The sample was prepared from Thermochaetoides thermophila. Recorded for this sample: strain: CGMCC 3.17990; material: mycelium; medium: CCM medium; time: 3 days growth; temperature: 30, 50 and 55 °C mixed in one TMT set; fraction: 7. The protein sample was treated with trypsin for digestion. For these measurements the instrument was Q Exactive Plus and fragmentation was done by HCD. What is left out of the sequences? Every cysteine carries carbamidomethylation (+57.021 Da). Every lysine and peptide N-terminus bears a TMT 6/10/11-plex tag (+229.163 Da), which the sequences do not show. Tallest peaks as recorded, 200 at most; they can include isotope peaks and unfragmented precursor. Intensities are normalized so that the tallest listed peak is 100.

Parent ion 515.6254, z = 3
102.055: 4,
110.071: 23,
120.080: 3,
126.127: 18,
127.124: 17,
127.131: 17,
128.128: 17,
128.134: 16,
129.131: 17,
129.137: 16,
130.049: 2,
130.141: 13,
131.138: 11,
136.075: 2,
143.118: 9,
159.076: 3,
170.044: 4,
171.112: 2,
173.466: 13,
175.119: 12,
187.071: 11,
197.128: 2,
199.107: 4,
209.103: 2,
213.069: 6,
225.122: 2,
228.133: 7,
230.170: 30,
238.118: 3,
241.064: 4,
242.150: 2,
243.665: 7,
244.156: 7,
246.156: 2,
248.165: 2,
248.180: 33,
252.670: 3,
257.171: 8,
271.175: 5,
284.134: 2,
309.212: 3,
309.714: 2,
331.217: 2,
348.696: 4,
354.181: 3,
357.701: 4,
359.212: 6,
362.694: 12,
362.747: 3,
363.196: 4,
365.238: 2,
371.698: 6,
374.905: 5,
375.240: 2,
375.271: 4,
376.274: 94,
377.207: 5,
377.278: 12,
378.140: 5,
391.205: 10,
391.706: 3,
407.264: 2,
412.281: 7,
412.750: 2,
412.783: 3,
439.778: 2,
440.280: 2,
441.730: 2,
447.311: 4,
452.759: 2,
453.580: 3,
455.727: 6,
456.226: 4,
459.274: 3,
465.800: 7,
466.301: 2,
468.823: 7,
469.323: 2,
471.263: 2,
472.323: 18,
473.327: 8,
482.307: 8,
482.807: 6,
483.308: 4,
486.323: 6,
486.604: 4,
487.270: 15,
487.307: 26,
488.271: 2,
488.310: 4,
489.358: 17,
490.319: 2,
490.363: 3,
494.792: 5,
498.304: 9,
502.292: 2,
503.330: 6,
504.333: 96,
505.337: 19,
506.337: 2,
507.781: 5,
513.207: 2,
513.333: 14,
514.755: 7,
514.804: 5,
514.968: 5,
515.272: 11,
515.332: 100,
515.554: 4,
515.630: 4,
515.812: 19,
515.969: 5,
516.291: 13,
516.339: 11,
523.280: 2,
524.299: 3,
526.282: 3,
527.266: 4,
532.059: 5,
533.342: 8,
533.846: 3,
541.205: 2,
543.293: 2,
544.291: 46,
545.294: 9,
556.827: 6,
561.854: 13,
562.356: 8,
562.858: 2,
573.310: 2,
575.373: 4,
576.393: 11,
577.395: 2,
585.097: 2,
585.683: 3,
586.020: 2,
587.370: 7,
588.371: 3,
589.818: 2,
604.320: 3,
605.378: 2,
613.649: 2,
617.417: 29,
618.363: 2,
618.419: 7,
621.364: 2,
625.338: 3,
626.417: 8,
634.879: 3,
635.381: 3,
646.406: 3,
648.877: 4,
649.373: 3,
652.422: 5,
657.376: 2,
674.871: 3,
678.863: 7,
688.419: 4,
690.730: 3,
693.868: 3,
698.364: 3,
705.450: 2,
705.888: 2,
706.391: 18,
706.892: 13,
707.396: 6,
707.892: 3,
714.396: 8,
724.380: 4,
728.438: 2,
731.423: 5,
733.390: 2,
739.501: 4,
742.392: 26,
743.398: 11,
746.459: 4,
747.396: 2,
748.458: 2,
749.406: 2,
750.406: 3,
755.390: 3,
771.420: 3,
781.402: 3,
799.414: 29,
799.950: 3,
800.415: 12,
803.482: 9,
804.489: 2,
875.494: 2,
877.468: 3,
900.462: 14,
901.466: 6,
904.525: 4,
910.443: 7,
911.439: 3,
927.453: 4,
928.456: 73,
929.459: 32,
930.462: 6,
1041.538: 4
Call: EQGPTGEIQK (99%)
Mods: only the fixed ones; Mass error: -4.4 ppm; Matched intensity: 51%; Backbone bonds with an ion: 9 of 9; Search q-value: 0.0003; Source protein: Putative chromatin structure-remodeling complex protein (CTHT_0044130, G0S909); Protein positions: 722-731; Neutral mass: 1543.854 Da; Order not fixed by the main ion series: none
Peak identities: 102.055: E immonium; 126.127: reporter; 127.124: reporter; 127.131: reporter; 128.128: reporter; 128.134: reporter; 129.131: reporter; 129.137: reporter; 130.141: reporter; 131.138: reporter; 159.076: TG internal; 171.112: PT-CO internal; 187.071: GE internal; 199.107: PT internal; 230.170: tag ion; 242.150: IQ internal; 244.156: y2-NH3²⁺; 252.670: y2²⁺; 309.212: y3²⁺; 309.714: y3²⁺ M+1; 331.217: a1; 359.212: b1; 376.274: y1; 377.278: y1 M+1; 459.274: a2; 486.323: y2-H2O; 487.270: b2; 487.307: y2-NH3; 488.271: b2 M+1; 488.310: y2-NH3 M+1; 504.333: y2; 505.337: y2 M+1; 506.337: y2 M+2; 515.630: precursor³⁺; 515.969: precursor³⁺ M+1; 526.282: b3-H2O; 527.266: b3-NH3; 544.291: b3; 545.294: b3 M+1; 617.417: y3; 618.419: y3 M+1; 714.396: a5; 724.380: b5-H2O; 742.392: b5; 743.398: b5 M+1; 746.459: y4; 771.420: a6; 781.402: b6-H2O; 799.414: b6; 800.415: b6 M+1; 803.482: y5; 804.489: y5 M+1; 900.462: a7; 901.466: a7 M+1; 904.525: y6; 910.443: b7-H2O; 911.439: b7-H2O M+1; 928.456: b7; 929.459: b7 M+1; 930.462: b7 M+2; 1041.538: b8